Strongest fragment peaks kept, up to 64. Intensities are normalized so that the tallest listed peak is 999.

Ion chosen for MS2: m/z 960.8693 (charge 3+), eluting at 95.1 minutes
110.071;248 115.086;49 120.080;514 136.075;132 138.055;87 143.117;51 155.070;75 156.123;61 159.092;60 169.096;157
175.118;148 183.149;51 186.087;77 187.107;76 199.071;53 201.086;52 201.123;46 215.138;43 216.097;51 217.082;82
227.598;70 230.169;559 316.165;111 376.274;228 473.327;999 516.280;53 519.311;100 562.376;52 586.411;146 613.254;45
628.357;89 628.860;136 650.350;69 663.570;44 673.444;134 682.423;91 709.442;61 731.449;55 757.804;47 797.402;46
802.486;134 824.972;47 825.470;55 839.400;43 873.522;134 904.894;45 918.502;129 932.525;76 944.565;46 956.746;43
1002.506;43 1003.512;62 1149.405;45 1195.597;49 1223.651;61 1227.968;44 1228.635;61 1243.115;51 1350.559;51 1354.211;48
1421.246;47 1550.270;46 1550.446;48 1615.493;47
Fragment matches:
376.274 → y1
473.327 → y2
586.411 → y3
673.444 → y4
802.486 → y5
873.522 → y6
944.565 → y7
186.087 → b2
613.254 → b6
1195.597 → b11
316.165 → internal-PAF
120.080 → imm(F)
230.169 → cleaved tag
Suggested sequence: NANPSELEQIVLSPAFILAAESLPK[+229.1629] [90%]
Elemental formula: C128[13C]4H215N30[15N]O40 | Theoretical neutral mass: 2879.5847 Da | Precursor error: +0.5 ppm | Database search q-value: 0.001 | Source protein: Collagen alpha-3(VI) chain (Col6a3, E9PWQ3) | Organism: Mus musculus | Observed mass: 2879.586 Da

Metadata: In terms of species, the sample is from Mus musculus. Recorded for this sample: strain: C57BL/6N; sex: male and female mixed in TMT set. The proteins had been digested by trypsin. Which instrument and fragmentation? Orbitrap Exploris 240 and HCD.